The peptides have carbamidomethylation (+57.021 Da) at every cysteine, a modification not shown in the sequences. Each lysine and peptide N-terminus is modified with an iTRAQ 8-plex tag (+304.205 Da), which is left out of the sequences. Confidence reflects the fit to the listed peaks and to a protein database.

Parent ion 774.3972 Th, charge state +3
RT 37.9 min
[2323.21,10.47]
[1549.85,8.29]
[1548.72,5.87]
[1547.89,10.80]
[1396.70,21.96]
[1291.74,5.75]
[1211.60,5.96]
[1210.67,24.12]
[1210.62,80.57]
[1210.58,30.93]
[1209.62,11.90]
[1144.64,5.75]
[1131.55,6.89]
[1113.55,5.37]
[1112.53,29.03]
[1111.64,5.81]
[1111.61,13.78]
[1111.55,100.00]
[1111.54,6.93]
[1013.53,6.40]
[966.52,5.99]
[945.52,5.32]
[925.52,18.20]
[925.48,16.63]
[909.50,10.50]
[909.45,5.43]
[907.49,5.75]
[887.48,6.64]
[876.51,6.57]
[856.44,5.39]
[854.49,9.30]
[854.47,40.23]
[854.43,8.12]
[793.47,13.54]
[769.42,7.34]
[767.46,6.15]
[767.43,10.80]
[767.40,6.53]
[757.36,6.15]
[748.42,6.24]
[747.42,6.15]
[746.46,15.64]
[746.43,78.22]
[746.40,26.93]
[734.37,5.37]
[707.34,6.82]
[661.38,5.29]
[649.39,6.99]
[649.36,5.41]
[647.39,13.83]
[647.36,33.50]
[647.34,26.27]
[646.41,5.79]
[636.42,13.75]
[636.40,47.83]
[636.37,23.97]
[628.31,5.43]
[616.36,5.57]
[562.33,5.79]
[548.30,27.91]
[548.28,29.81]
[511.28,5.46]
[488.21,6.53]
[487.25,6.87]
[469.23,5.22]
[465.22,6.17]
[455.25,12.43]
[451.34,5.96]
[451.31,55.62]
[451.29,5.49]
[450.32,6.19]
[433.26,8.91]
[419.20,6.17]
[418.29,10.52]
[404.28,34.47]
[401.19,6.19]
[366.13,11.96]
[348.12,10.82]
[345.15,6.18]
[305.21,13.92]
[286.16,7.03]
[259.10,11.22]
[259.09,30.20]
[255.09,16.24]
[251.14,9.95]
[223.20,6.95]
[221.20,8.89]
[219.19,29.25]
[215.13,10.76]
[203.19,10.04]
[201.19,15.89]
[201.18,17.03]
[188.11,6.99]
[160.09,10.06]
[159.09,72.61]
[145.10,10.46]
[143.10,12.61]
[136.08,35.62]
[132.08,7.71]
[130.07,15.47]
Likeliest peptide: GADVVYSDVWASMGQK
Posterior probability: 99%
Elemental formula: C89[13C]14H161N25[15N]2O31S; Theoretical neutral mass: 2320.1983 Da; Intensity explained: 46%; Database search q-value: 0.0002; Source protein: ornithine carbamoyltransferase (Ahy_B06g086135, A0A444YWV9); Position in protein: 349-364; Order taken from the database: G1-D3, S7-D8, G14-Q15
Ion assignments: 1111.55: b(8); 1210.62: b(9); 746.43: b(5); 159.09: Imm-W; 451.31: y(1); 636.40: y(3); 854.47: y(5); 136.08: Imm-Y; 647.36: b(4); 548.30: b(3); 1210.67: y(8); 1396.70: b(10); 925.52: y(6); 1111.61: y(7); 366.13: internal-YSD; 348.12: internal-YSD-H2O; 767.43: y(4); 909.50: b(6); 286.16: internal-VW; 887.48: y(13)^2+; 488.21: internal-SDVW; 345.15: internal-WAS; 907.49: y(6)-H2O

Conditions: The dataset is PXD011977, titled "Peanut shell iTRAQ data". The sample is from Arachis hypogaea. Sample details: run type: fraction series; material: shell; extract: high-pH reversed-phase peptide fraction; itraq channels: mixed treatment conditions. Proteolysis: trypsin. MS instrument: TripleTOF 5600.